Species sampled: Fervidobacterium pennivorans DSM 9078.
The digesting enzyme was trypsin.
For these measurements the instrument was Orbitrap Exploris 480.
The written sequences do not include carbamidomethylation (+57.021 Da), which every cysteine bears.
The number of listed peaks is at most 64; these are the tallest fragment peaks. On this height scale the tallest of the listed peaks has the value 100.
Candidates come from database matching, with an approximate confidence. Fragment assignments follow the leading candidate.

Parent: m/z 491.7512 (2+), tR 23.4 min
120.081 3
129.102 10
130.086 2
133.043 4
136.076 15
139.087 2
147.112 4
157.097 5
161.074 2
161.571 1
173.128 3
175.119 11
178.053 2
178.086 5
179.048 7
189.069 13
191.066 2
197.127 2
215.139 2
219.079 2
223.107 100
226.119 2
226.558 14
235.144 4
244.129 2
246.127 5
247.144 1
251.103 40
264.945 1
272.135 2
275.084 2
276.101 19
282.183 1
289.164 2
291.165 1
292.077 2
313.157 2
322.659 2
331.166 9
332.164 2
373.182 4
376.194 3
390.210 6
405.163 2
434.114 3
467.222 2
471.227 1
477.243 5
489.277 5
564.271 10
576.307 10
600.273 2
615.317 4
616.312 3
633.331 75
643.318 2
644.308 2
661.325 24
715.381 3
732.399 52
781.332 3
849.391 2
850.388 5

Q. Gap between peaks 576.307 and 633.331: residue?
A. A difference of 57.024 is observed; it matches glycine (G), residue mass 57.021.

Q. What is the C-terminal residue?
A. Arginine, i.e. R.

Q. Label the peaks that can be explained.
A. 129.102 = internal-VG-CO, 136.076 = imm. Y, 157.097 = internal-VG, 175.119 = y1, 223.107 = a2, 226.119 = internal-VGS-H2O, 244.129 = internal-VGS, 251.103 = b2, 272.135 = y2-NH3, 289.164 = y2, 332.164 = b3-H2O, 373.182 = y3-NH3, 390.210 = y3, 489.277 = y4, 576.307 = y5, 615.317 = y6-H2O, 633.331 = y6, 732.399 = y7

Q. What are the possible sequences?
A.
1. SYVGSVTNR (prob. 0.99)
Probably co-isolated: MGMPSTGSGR [z=2] - 189.069 = b2, 376.194 = y4, 477.243 = y5, 564.271 = y6, 661.325 = y7, 849.391 = y9